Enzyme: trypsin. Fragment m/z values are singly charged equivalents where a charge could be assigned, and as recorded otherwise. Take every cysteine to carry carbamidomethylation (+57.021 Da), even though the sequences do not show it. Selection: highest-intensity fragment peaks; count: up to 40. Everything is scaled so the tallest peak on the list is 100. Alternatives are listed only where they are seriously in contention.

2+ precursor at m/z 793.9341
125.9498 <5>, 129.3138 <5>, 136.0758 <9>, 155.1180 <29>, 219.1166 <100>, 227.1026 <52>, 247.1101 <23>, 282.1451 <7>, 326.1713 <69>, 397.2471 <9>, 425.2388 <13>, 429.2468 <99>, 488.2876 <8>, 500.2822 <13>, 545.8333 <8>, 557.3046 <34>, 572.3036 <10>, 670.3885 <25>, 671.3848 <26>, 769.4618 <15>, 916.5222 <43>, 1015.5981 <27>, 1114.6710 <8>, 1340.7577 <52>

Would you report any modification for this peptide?
Yes, modified as follows: oxidation on M1.

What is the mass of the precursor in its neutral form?
Result 1585.854 Da; calc: (m/z − 1.00728) × 2.

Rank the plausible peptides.
M(ox)VPEVVFVLGAPGAGK
Confidence in the match: confident

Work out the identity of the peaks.
219.1166 a2
227.1026 internal PE
247.1101 b2
326.1713 internal VPE
425.2388 internal VPEV
429.2468 y5
500.2822 y6
557.3046 y7
670.3885 y8
769.4618 y9
916.5222 y10
1015.5981 y11
1114.6710 y12
1340.7577 y14

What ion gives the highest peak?
m/z 219.1166, ion a2, the first 2 residues (MV), charge 1+, minus CO.

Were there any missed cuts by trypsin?
Count: 0.

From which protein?
UMP-CMP kinase (LOC113505327, A0A7E5WT56, Trichoplusia ni), residues 16 to 31.

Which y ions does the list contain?
y5, y6, y7, y8, y9, y10, y11, y12 and y14.